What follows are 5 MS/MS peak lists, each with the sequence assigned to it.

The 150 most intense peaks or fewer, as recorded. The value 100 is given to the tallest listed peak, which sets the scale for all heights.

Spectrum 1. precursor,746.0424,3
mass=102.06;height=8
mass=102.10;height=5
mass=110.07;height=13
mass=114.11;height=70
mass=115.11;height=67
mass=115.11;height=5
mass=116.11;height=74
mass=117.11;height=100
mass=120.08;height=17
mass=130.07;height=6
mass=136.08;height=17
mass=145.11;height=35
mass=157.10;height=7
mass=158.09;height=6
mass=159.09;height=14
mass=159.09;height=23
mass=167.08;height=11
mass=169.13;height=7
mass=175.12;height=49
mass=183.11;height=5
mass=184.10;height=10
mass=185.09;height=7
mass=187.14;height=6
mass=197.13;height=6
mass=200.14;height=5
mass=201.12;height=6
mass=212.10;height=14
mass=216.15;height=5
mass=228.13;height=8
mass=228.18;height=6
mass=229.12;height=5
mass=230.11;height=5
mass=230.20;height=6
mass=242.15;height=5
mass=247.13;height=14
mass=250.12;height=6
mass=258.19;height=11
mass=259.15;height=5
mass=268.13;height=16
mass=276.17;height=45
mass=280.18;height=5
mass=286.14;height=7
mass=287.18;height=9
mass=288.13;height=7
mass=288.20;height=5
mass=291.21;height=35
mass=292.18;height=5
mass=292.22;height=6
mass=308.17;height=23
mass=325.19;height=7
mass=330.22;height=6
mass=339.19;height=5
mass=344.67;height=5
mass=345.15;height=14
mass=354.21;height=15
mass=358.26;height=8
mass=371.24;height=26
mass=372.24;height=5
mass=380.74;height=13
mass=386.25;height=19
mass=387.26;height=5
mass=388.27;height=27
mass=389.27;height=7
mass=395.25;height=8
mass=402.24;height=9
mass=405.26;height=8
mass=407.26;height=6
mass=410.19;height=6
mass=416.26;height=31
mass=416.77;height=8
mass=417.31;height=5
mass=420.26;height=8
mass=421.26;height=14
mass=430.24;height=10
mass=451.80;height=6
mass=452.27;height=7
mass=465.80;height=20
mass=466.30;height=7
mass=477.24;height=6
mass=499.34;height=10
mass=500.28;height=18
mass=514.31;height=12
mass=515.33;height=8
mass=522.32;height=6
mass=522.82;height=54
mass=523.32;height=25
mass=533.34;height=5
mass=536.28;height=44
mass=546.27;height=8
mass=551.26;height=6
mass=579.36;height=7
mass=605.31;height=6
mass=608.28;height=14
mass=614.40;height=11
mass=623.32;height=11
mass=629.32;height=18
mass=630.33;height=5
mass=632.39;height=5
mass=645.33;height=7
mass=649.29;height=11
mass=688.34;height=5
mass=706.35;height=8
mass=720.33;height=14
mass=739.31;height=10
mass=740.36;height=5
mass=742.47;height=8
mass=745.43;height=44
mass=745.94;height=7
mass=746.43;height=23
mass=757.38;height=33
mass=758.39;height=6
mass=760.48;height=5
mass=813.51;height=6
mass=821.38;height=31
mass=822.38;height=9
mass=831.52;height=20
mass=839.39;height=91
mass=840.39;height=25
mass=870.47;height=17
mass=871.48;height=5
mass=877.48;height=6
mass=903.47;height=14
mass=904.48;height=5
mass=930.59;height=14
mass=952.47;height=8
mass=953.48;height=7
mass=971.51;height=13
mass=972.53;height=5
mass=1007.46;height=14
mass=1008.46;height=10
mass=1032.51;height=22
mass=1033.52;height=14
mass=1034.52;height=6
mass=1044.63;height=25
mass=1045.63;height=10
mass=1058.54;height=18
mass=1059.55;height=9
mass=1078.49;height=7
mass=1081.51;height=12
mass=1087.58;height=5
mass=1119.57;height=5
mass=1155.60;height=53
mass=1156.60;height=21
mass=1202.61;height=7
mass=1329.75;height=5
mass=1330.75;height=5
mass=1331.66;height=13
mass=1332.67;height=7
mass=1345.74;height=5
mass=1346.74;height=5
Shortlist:
1. (+144.10)-YIDSTDLEPSTLQEEPVR, probability 99%
Bond coverage: 15 of 17
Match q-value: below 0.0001
Stretches of unproven order: T5-D6, P16-V17
Peak labels:
- 175.12: y1
- 371.24: y3
- 500.28: y4
- 629.32: y5
- 757.38: y6
- 870.47: y7
- 971.51: y8
- 1058.54: y9
- 1155.60: y10
- 308.17: b1
- 421.26: b2
- 536.28: b3
- 623.32: b4
- 839.39: b6
- 952.47: b7
- 1081.51: b8
- 158.09: y1-NH3
- 354.21: y3-NH3
- 605.31: b4-H2O
- 706.35: b5-H2O
- 821.38: b6-H2O
- 280.18: a1
- 740.36: parent-NH3³⁺
- 268.13: int. PST-H2O
- 286.14: int. PST
- 102.06: imm(E)
- 136.08: imm(Y)
- 145.11: cleaved tag
- 114.11: reporter
- 115.11: reporter
- 115.11: reporter
- 116.11: reporter
- 117.11: reporter
- 630.33: y5 13C
- 758.39: y6 13C
- 822.38: b6-H2O 13C
- 840.39: b6 13C
- 871.48: y7 13C
- 953.48: b7 13C
- 1059.55: y9 13C
- 1156.60: y10 13C

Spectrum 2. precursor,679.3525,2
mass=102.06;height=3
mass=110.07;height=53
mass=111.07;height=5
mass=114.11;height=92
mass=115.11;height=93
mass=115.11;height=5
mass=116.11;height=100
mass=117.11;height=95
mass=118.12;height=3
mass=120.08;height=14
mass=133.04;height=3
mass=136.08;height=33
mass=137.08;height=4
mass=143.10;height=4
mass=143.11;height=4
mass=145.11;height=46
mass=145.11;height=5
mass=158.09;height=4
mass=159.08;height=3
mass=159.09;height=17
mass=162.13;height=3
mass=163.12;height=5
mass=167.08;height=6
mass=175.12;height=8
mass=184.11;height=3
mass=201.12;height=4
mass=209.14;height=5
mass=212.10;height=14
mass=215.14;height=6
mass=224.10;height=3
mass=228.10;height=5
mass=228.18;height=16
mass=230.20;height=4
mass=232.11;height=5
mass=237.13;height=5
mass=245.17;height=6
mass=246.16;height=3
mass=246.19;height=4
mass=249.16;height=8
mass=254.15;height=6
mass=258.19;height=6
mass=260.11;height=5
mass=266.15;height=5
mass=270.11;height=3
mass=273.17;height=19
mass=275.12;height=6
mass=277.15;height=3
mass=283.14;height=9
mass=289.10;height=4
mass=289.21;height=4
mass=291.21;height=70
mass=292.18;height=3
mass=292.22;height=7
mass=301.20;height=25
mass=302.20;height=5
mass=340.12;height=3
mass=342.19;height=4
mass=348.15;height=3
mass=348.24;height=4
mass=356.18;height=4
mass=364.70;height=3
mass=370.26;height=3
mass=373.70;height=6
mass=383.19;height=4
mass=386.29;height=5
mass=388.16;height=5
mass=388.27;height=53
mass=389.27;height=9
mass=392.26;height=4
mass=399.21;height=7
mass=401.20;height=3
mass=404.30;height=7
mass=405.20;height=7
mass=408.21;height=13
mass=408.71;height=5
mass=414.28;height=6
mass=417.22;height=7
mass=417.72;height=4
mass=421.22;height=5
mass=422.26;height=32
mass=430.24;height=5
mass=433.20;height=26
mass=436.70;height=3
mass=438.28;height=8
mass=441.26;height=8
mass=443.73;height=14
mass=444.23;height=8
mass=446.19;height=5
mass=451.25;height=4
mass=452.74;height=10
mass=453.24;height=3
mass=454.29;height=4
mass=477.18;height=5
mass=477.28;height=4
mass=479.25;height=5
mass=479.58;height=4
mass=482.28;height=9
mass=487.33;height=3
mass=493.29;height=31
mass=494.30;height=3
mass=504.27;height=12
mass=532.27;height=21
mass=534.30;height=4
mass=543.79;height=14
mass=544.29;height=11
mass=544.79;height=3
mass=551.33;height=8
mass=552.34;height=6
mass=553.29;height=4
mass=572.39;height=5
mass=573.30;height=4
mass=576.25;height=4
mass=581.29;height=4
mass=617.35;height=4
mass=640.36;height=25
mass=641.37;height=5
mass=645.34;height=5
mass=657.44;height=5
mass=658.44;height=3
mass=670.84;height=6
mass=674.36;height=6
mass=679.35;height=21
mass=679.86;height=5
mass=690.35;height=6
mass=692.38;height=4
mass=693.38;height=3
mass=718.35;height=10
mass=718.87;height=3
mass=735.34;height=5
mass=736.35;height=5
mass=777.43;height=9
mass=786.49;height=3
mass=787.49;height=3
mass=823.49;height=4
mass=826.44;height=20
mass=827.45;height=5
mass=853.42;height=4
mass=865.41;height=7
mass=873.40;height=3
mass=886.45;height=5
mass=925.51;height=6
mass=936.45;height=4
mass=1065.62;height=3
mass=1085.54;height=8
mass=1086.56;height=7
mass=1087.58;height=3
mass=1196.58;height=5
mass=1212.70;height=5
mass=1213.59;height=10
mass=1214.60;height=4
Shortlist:
1. (+144.10)-QC(+57.02)VWFAMK(+144.10), probability 99%
Bond coverage: 7 of 7
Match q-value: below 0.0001
Stretches of unproven order: none
Peak labels:
- 291.21: y1
- 422.26: y2
- 493.29: y3
- 640.36: y4
- 826.44: y5
- 925.51: y6
- 1085.54: y7
- 273.17: b1
- 433.20: b2
- 532.27: b3
- 718.35: b4
- 865.41: b5
- 936.45: b6
- 245.17: a1
- 405.20: a2
- 504.27: a3
- 690.35: a4
- 670.84: parent-NH3²⁺
- 679.35: parent²⁺
- 446.19: int. C(+57.02)VW
- 120.08: imm(F)
- 133.04: imm(C(cam))
- 159.09: imm(W)
- 145.11: cleaved tag
- 114.11: reporter
- 115.11: reporter
- 115.11: reporter
- 116.11: reporter
- 117.11: reporter
- 118.12: reporter 13C
- 292.22: y1 13C
- 494.30: y3 13C
- 641.37: y4 13C
- 827.45: y5 13C

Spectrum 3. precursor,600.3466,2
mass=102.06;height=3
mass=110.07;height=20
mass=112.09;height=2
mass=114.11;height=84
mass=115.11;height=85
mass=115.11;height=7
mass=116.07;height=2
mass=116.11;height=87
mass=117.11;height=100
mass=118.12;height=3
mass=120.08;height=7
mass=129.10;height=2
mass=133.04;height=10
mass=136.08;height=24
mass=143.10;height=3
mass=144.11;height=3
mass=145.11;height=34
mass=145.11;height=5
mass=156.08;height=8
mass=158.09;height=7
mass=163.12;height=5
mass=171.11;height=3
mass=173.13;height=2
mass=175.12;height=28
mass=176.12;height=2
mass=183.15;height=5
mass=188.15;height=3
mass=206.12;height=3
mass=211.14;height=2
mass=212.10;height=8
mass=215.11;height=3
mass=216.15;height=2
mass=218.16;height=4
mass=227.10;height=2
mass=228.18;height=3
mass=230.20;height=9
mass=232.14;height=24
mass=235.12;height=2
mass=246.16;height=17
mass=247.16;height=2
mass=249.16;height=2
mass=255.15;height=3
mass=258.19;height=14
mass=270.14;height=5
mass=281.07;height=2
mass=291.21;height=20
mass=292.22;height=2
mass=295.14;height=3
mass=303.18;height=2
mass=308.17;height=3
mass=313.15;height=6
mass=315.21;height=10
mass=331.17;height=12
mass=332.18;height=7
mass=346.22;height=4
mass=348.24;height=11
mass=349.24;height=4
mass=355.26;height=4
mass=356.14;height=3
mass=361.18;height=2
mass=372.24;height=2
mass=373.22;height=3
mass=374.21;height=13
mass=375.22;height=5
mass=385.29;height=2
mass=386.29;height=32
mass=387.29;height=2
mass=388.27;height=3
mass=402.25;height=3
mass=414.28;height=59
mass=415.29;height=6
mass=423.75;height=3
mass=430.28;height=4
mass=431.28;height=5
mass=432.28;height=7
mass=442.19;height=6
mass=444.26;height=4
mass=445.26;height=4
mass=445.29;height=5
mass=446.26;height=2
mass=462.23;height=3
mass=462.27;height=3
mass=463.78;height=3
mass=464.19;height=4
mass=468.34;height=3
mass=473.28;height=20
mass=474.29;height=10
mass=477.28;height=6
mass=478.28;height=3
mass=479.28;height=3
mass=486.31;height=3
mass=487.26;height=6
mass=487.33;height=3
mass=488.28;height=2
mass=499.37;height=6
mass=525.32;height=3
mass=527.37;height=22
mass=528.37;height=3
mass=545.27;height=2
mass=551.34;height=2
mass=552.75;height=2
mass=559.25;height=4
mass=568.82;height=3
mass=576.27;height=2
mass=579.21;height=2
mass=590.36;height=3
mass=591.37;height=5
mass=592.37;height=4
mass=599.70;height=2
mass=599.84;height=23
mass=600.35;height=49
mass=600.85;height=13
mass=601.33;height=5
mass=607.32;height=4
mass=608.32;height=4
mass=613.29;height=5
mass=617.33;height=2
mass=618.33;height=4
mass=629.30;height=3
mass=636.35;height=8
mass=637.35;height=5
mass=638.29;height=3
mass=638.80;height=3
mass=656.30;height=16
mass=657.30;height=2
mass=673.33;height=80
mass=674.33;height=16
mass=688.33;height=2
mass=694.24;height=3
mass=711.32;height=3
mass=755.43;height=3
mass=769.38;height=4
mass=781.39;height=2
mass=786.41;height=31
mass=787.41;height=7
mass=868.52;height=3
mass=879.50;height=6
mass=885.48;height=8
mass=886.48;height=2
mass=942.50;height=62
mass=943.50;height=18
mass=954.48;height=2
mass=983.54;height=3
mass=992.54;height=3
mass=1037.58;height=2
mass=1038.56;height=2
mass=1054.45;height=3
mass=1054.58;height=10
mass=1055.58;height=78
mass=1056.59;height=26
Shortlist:
1. (+144.10)-LGVIPNTEGR, probability 99%
Bond coverage: 9 of 9
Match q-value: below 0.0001
Stretches of unproven order: none
Peak labels:
- 175.12: y1
- 232.14: y2
- 361.18: y3
- 462.23: y4
- 576.27: y5
- 673.33: y6
- 786.41: y7
- 885.48: y8
- 942.50: y9
- 258.19: b1
- 315.21: b2
- 414.28: b3
- 527.37: b4
- 158.09: y1-NH3
- 215.11: y2-NH3
- 559.25: y5-NH3
- 656.30: y6-NH3
- 769.38: y7-NH3
- 230.20: a1
- 386.29: a3
- 499.37: a4
- 600.35: parent²⁺
- 183.15: int. IP-CO
- 211.14: int. IP
- 212.10: int. PN
- 295.14: int. PNT-H2O
- 313.15: int. PNT
- 442.19: int. PNTE
- 102.06: imm(E)
- 112.09: imm(R-NH3)
- 145.11: cleaved tag
- 114.11: reporter
- 115.11: reporter
- 115.11: reporter
- 116.11: reporter
- 117.11: reporter
- 118.12: reporter 13C
- 176.12: y1 13C
- 387.29: a3 13C
- 415.29: b3 13C
- 528.37: b4 13C
- 600.85: parent²⁺ 13C
- 657.30: y6-NH3 13C
- 674.33: y6 13C
- 787.41: y7 13C
- 886.48: y8 13C
- 943.50: y9 13C

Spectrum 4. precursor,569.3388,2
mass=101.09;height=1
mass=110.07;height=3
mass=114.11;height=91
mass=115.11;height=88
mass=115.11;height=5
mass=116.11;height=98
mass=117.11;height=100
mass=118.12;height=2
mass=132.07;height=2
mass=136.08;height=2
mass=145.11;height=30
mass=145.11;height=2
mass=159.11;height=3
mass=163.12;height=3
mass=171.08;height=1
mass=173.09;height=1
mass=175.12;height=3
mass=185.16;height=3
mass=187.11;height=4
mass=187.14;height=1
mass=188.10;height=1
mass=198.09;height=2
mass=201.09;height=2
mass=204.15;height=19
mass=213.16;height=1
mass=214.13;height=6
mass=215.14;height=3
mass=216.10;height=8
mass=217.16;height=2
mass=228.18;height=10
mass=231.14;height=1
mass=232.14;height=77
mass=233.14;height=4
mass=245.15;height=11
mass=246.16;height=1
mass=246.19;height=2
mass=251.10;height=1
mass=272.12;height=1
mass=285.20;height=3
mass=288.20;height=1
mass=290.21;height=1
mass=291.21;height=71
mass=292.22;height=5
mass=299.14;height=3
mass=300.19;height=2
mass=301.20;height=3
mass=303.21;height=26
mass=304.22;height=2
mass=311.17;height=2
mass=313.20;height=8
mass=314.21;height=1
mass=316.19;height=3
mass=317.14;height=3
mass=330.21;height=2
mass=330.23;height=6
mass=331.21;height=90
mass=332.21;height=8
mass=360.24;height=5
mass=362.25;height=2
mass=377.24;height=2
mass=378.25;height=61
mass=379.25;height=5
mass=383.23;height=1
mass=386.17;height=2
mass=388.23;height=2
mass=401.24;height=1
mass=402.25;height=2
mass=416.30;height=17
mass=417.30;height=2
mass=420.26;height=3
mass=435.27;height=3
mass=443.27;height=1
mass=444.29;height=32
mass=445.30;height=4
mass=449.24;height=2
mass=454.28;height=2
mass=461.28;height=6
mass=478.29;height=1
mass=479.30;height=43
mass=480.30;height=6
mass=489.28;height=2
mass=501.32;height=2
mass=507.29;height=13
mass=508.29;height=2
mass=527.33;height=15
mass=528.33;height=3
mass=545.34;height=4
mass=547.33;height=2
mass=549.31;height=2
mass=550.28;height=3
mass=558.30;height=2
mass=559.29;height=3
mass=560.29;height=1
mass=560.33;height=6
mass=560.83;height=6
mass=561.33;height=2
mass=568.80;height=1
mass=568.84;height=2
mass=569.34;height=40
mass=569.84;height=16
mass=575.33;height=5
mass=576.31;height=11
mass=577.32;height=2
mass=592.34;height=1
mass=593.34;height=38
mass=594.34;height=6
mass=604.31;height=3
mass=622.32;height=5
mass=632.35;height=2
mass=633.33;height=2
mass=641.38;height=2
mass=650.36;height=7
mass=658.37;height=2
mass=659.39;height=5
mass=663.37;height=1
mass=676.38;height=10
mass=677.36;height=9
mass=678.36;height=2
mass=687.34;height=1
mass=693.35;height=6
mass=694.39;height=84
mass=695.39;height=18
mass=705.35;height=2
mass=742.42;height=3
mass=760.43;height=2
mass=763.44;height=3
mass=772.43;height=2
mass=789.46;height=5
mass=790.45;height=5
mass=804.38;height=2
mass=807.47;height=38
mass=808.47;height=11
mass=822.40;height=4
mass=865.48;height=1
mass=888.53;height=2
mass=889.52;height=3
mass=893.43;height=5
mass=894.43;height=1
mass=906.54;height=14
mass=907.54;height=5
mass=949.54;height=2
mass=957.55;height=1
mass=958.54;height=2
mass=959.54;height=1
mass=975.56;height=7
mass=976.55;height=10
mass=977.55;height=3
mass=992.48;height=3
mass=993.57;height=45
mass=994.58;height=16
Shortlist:
1. (+144.10)-SVITNTSK(+144.10), probability 99%
Bond coverage: 7 of 7
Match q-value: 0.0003
Stretches of unproven order: none
Peak labels:
- 291.21: y1
- 378.25: y2
- 479.30: y3
- 593.34: y4
- 694.39: y5
- 807.47: y6
- 906.54: y7
- 232.14: b1
- 331.21: b2
- 444.29: b3
- 545.34: b4
- 659.39: b5
- 760.43: b6
- 360.24: y2-H2O
- 461.28: y3-H2O
- 575.33: y4-H2O
- 576.31: y4-NH3
- 676.38: y5-H2O
- 677.36: y5-NH3
- 789.46: y6-H2O
- 790.45: y6-NH3
- 888.53: y7-H2O
- 889.52: y7-NH3
- 313.20: b2-H2O
- 527.33: b4-H2O
- 742.42: b6-H2O
- 204.15: a1
- 303.21: a2
- 416.30: a3
- 560.33: parent-H2O²⁺
- 569.34: parent²⁺
- 185.16: int. VI-CO
- 187.14: int. IT-CO
- 188.10: int. TN-CO
- 198.09: int. TN-H2O
- 213.16: int. VI
- 215.14: int. IT
- 216.10: int. TN
- 299.14: int. TNT-H2O
- 314.21: int. VIT
- 317.14: int. TNT
- 145.11: cleaved tag
- 114.11: reporter
- 115.11: reporter
- 115.11: reporter
- 116.11: reporter
- 117.11: reporter
- 118.12: reporter 13C
- 233.14: b1 13C
- 292.22: y1 13C
- 304.22: a2 13C
- 332.21: b2 13C
- 379.25: y2 13C
- 417.30: a3 13C
- 445.30: b3 13C
- 480.30: y3 13C
- 528.33: b4-H2O 13C
- 569.84: parent²⁺ 13C
- 577.32: y4-NH3 13C
- 594.34: y4 13C
- 678.36: y5-NH3 13C
- 695.39: y5 13C
- 808.47: y6 13C
- 907.54: y7 13C

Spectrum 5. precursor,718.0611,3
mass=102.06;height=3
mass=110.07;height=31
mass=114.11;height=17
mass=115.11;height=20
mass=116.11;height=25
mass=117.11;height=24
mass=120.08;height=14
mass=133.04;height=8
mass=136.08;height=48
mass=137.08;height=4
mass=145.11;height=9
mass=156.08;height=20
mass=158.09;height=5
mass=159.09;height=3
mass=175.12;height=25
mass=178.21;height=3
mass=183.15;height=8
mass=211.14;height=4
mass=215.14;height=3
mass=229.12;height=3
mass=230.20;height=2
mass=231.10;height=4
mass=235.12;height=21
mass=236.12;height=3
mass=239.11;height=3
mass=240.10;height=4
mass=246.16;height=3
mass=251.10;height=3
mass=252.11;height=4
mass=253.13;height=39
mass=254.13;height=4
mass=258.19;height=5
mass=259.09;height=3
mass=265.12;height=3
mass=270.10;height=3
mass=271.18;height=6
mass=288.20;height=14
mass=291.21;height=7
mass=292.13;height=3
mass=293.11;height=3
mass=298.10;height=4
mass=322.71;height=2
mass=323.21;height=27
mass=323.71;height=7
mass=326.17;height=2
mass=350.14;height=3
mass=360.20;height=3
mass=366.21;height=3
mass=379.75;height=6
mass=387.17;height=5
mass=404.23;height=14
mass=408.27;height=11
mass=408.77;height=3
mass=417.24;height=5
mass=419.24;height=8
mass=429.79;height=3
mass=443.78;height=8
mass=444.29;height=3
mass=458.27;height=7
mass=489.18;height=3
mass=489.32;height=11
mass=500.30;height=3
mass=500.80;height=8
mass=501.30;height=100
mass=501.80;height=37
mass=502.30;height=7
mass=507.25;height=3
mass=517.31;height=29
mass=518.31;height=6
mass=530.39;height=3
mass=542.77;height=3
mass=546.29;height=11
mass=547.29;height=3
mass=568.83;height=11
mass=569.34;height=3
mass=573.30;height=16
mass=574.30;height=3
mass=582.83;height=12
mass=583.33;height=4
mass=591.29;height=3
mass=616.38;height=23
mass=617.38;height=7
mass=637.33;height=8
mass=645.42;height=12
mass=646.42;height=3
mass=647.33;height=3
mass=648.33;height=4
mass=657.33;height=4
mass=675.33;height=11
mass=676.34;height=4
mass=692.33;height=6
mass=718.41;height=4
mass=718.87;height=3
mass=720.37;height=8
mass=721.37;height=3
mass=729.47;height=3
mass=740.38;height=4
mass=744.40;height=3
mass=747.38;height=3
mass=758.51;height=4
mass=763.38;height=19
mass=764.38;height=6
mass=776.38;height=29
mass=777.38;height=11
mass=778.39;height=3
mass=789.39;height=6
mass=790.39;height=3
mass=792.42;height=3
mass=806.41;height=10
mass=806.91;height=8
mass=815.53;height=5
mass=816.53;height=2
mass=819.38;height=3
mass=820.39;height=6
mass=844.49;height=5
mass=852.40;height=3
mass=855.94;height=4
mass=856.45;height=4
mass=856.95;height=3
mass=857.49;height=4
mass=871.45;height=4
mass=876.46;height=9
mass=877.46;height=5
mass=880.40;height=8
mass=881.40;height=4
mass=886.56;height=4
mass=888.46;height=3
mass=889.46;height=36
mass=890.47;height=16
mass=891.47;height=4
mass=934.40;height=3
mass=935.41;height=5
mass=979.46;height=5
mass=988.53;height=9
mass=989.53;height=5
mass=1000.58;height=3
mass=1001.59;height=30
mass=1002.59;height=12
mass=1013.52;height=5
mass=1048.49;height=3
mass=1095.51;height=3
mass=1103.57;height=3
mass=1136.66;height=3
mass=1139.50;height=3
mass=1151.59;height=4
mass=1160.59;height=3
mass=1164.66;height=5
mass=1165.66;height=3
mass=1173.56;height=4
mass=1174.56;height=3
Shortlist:
1. (+144.10)-LK(+144.10)DLGADYVLTEEELR, probability 99%
Bond coverage: 15 of 15
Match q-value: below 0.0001
Stretches of unproven order: none
Peak labels:
- 175.12: y1
- 288.20: y2
- 417.24: y3
- 546.29: y4
- 675.33: y5
- 776.38: y6
- 889.46: y7
- 988.53: y8
- 1151.59: y9
- 258.19: b1
- 530.39: b2
- 645.42: b3
- 323.21: b3²⁺
- 758.51: b4
- 379.75: b4²⁺
- 815.53: b5
- 408.27: b5²⁺
- 886.56: b6
- 443.78: b6²⁺
- 1001.59: b7
- 501.30: b7²⁺
- 1164.66: b8
- 582.83: b8²⁺
- 158.09: y1-NH3
- 271.18: y2-NH3
- 657.33: y5-H2O
- 871.45: y7-H2O
- 230.20: a1
- 1136.66: a8
- 215.14: int. LT
- 229.12: int. DL
- 231.10: int. TE
- 259.09: int. EE
- 350.14: int. ADY
- 489.18: int. TEEE
- 102.06: imm(E)
- 136.08: imm(Y)
- 145.11: cleaved tag
- 114.11: reporter
- 115.11: reporter
- 116.11: reporter
- 117.11: reporter
- 137.08: imm(Y) 13C
- 323.71: b3²⁺ 13C
- 408.77: b5²⁺ 13C
- 444.29: b6²⁺ 13C
- 501.80: b7²⁺ 13C
- 502.30: b7²⁺ 13C2
- 547.29: y4 13C
- 583.33: b8²⁺ 13C
- 646.42: b3 13C
- 676.34: y5 13C
- 777.38: y6 13C
- 778.39: y6 13C2
- 816.53: b5 13C
- 890.47: y7 13C
- 891.47: y7 13C2
- 989.53: y8 13C
- 1002.59: b7 13C
- 1165.66: b8 13C

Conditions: Sampled organism(s): Mus musculus. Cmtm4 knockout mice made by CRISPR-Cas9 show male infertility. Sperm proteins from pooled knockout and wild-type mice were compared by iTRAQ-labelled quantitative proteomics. Sample details: material: sperm; itraq mix: Cmtm4 knockout and wild type. Proteins were digested with trypsin. Spectrometer: Q Exactive.